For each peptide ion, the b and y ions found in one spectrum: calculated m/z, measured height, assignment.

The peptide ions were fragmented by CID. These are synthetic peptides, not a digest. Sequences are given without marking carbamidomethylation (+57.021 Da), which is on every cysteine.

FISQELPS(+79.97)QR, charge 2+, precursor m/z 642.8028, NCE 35
261.160 <12> [b2]
303.178 <3> [y2]
348.192 <4> [b3]
405.181 <1> [y6(2+)]
469.211 <89> [y7(2+)]
470.176 <27> [y3]
476.250 <5> [b4]
512.727 <26> [y8(2+)]
567.229 <100> [y4]
569.269 <3> [y9(2+)]
605.293 <24> [b5]
680.313 <23> [y5]
718.377 <72> [b6]
809.355 <13> [y6]
815.430 <4> [b7]
937.414 <2> [y7]
1024.446 <37> [y8]
1110.487 <1> [b9]

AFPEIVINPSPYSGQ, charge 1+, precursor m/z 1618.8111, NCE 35
551.246 <31> [y5]
558.292 <2> [b5]
638.278 <9> [y6]
657.361 <6> [b6]
735.331 <94> [y7]
770.445 <12> [b7]
849.374 <100> [y8]
884.488 <12> [b8]
962.458 <22> [y9]
981.540 <3> [b9]
1061.526 <15> [y10]
1068.572 <24> [b10]
1174.610 <7> [y11]
1328.688 <12> [b12]
1400.706 <84> [y13]
1415.721 <16> [b13]
1472.742 <23> [b14]
1547.774 <2> [y14]

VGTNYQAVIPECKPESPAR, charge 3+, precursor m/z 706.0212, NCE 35
328.672 <1> [y6(2+)]
372.188 <2> [b4]
430.241 <4> [y4]
472.735 <11> [y8(2+)]
535.251 <4> [b5]
585.782 <100> [y10(2+)]
642.324 <53> [y11(2+)]
656.336 <18> [y6]
663.310 <3> [b6]
691.858 <28> [y12(2+)]
727.377 <38> [y13(2+)]
734.347 <2> [b7]
791.406 <43> [y14(2+)]
833.415 <5> [b8]
872.938 <23> [y15(2+)]
929.959 <19> [y16(2+)]
944.462 <2> [y8]
946.499 <12> [b9]
980.483 <5> [y17(2+)]
1008.994 <9> [y18(2+)]
1170.557 <5> [y10]
1172.595 <2> [b11]

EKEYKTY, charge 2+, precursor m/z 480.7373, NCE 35
182.081 <50> [y1]
283.129 <50> [y2]
339.676 <25> [b5(2+)]
390.200 <75> [b6(2+)]
411.224 <25> [y3]
416.216 <75> [y6(2+)]
574.287 <50> [y4]
678.346 <25> [b5]
703.330 <100> [y5]
779.393 <25> [b6]

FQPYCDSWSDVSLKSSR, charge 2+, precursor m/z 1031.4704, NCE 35
349.183 <2> [y3]
477.278 <2> [y4]
536.250 <7> [b4]
590.362 <1> [y5]
677.394 <8> [y6]
763.849 <3> [y13(2+)]
776.462 <10> [y7]
811.308 <2> [b6]
845.380 <4> [y14(2+)]
891.489 <3> [y8]
893.907 <100> [y15(2+)]
978.521 <8> [y9]
1084.419 <2> [b8]
1164.601 <4> [y10]
1251.633 <12> [y11]
1286.478 <3> [b10]
1366.660 <5> [y12]
1385.547 <2> [b11]
1526.690 <4> [y13]
1689.754 <1> [y14]
1786.807 <12> [y15]

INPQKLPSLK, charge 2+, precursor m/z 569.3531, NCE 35
228.134 <5> [b2]
260.197 <1> [y2]
444.282 <8> [y4]
455.790 <100> [y8(2+)]
512.811 <9> [y9(2+)]
557.366 <5> [y5]
685.461 <5> [y6]
694.425 <4> [b6]
910.572 <25> [y8]
991.594 <1> [b9]

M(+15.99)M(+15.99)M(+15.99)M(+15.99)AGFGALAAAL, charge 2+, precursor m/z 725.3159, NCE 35
458.297 <1> [y5]
586.356 <2> [y7]
589.149 <37> [b4]
660.186 <100> [b5]
717.207 <2> [b6]
790.446 <1> [y9]
864.276 <2> [b7]
992.334 <3> [b9]
1105.418 <4> [b10]
1176.456 <2> [b11]

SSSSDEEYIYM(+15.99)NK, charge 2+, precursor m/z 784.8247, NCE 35
261.156 <5> [y2]
408.191 <19> [y3]
464.162 <4> [b5]
553.247 <2> [y8(2+)]
571.254 <100> [y4]
593.205 <4> [b6]
684.339 <39> [y5]
697.793 <16> [y11(2+)]
722.247 <11> [b7]
741.309 <1> [y12(2+)]
847.402 <37> [y6]
885.311 <16> [b8]
976.444 <21> [y7]
998.395 <36> [b9]
1105.487 <14> [y8]
1161.458 <12> [b10]
1220.514 <7> [y9]
1307.546 <6> [y10]
1308.494 <10> [b11]
1394.578 <3> [y11]
1422.537 <3> [b12]

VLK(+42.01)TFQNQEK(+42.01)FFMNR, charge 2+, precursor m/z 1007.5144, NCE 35
289.162 <5> [y2]
383.265 <21> [b3]
420.202 <39> [y3]
484.313 <9> [b4]
565.796 <1> [b9(2+)]
567.271 <85> [y4]
571.277 <2> [y8(2+)]
631.381 <9> [b5]
714.339 <100> [y5]
724.383 <3> [b11(2+)]
759.440 <12> [b6]
765.862 <1> [y11(2+)]
816.385 <5> [y12(2+)]
873.483 <15> [b7]
884.445 <50> [y6]
901.438 <65> [y13(2+)]
957.980 <7> [y14(2+)]
1013.487 <16> [y7]
1130.584 <21> [b9]
1141.546 <22> [y8]
1255.589 <62> [y9]
1300.690 <43> [b10]
1383.647 <47> [y10]
1447.758 <45> [b11]
1530.716 <36> [y11]
1594.826 <30> [b12]
1631.763 <46> [y12]
1725.867 <18> [b13]
1801.869 <3> [y13]
1839.910 <8> [b14]

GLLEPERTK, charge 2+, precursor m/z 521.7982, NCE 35
171.113 <3> [b2]
248.160 <1> [y2]
284.197 <14> [b3]
315.682 <9> [y5(2+)]
380.203 <3> [y6(2+)]
398.222 <1> [b7(2+)]
404.262 <7> [y3]
413.239 <10> [b4]
436.745 <29> [y7(2+)]
448.745 <1> [b8(2+)]
493.287 <12> [y8(2+)]
510.292 <4> [b5]
533.304 <1> [y4]
630.357 <100> [y5]
639.335 <3> [b6]
759.400 <27> [y6]
795.436 <3> [b7]
872.484 <8> [y7]
896.484 <3> [b8]

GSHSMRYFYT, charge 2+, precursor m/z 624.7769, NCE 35
282.120 <2> [b3]
283.129 <8> [y2]
369.152 <3> [b4]
410.182 <2> [b7(2+)]
440.705 <3> [y6(2+)]
483.716 <21> [b8(2+)]
552.750 <32> [y8(2+)]
565.248 <100> [b9(2+)]
593.261 <3> [y4]
596.266 <8> [y9(2+)]
656.293 <3> [b6]
749.362 <3> [y5]
819.357 <4> [b7]
880.402 <5> [y6]
966.425 <16> [b8]
967.434 <18> [y7]
1129.488 <2> [b9]

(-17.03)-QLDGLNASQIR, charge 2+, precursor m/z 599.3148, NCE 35
175.119 <13> [y1]
225.123 <4> [b2]
287.669 <4> [y5(2+)]
288.203 <31> [y2]
340.150 <4> [b3]
397.172 <27> [b4]
401.233 <2> [y7(2+)]
416.262 <20> [y3]
429.743 <4> [y8(2+)]
487.257 <29> [y9(2+)]
503.294 <72> [y4]
510.256 <58> [b5]
543.799 <3> [y10(2+)]
574.331 <47> [y5]
624.299 <21> [b6]
688.374 <100> [y6]
695.336 <72> [b7]
782.368 <14> [b8]
801.458 <3> [y7]
858.479 <5> [y8]
910.427 <11> [b9]
973.506 <2> [y9]
1023.511 <36> [b10]

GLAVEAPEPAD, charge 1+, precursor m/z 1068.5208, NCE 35
302.135 <8> [y3]
431.177 <2> [y4]
470.261 <2> [b5]
528.230 <100> [y5]
541.298 <18> [b6]
599.267 <32> [y6]
638.351 <6> [b7]
728.310 <13> [y7]
767.393 <72> [b8]
827.378 <9> [y8]
864.446 <6> [b9]
898.415 <6> [y9]
935.483 <75> [b10]
1011.499 <1> [y10]